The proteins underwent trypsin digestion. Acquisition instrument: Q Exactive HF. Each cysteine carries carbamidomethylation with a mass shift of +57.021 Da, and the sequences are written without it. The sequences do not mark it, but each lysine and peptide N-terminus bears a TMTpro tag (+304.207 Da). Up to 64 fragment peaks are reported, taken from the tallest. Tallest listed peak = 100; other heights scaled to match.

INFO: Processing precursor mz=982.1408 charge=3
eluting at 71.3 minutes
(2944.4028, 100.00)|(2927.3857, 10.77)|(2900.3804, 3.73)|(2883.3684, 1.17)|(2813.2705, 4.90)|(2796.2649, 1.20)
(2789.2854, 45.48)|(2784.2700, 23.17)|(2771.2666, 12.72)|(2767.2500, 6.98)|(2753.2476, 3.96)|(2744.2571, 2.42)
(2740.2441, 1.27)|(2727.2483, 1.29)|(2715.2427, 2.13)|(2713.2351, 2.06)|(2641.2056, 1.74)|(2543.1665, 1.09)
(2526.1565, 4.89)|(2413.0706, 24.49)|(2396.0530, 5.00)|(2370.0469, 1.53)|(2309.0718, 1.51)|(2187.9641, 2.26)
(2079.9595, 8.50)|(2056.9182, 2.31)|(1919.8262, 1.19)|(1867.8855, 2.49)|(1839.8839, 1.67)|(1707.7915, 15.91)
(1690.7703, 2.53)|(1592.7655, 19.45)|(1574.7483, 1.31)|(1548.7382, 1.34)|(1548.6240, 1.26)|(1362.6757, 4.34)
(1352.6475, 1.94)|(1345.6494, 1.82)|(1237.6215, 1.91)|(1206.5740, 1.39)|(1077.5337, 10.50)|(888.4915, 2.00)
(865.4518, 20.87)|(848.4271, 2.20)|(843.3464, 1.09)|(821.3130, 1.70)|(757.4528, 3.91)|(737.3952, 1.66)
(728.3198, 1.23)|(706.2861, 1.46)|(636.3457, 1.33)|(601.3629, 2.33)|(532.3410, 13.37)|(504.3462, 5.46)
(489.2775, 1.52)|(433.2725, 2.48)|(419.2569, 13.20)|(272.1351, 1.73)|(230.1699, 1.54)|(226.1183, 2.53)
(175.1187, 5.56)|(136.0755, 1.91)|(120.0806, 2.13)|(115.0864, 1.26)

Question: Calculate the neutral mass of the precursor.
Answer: Taking the proton mass 1.00728 off the m/z and then multiplying by 3 gives 2943.401 Da.

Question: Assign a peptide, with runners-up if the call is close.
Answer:
1. NIPQMSFDDTEREPDQTFSLNR [0.99]

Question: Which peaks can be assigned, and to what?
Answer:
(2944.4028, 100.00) prec|(2927.3857, 10.77) ?|(2900.3804, 3.73) ?|(2883.3684, 1.17) ?|(2813.2705, 4.90) ?|(2796.2649, 1.20) ?
(2789.2854, 45.48) ?|(2784.2700, 23.17) ?|(2771.2666, 12.72) ?|(2767.2500, 6.98) ?|(2753.2476, 3.96) b21-NH3|(2744.2571, 2.42) ?
(2740.2441, 1.27) ?|(2727.2483, 1.29) ?|(2715.2427, 2.13) ?|(2713.2351, 2.06) ?|(2641.2056, 1.74) ?|(2543.1665, 1.09) b19
(2526.1565, 4.89) y21|(2413.0706, 24.49) y20|(2396.0530, 5.00) y20-NH3|(2370.0469, 1.53) ?|(2309.0718, 1.51) b17|(2187.9641, 2.26) y18
(2079.9595, 8.50) b15|(2056.9182, 2.31) y17|(1919.8262, 1.19) ?|(1867.8855, 2.49) b13|(1839.8839, 1.67) a13|(1707.7915, 15.91) y14
(1690.7703, 2.53) y14-NH3|(1592.7655, 19.45) y13|(1574.7483, 1.31) y13-H2O|(1548.7382, 1.34) ?|(1548.6240, 1.26) ?|(1362.6757, 4.34) y11
(1352.6475, 1.94) b9|(1345.6494, 1.82) y11-NH3|(1237.6215, 1.91) b8|(1206.5740, 1.39) y10|(1077.5337, 10.50) y9|(888.4915, 2.00) b5
(865.4518, 20.87) y7|(848.4271, 2.20) y7-NH3|(843.3464, 1.09) ?|(821.3130, 1.70) ?|(757.4528, 3.91) b4|(737.3952, 1.66) y6
(728.3198, 1.23) ?|(706.2861, 1.46) PQMSFD internal|(636.3457, 1.33) y5|(601.3629, 2.33) ?|(532.3410, 13.37) b2|(504.3462, 5.46) a2
(489.2775, 1.52) y4|(433.2725, 2.48) ?|(419.2569, 13.20) b1|(272.1351, 1.73) y2-NH3|(230.1699, 1.54) ?|(226.1183, 2.53) PQ internal
(175.1187, 5.56) y1|(136.0755, 1.91) ?|(120.0806, 2.13) imm(F)|(115.0864, 1.26) ?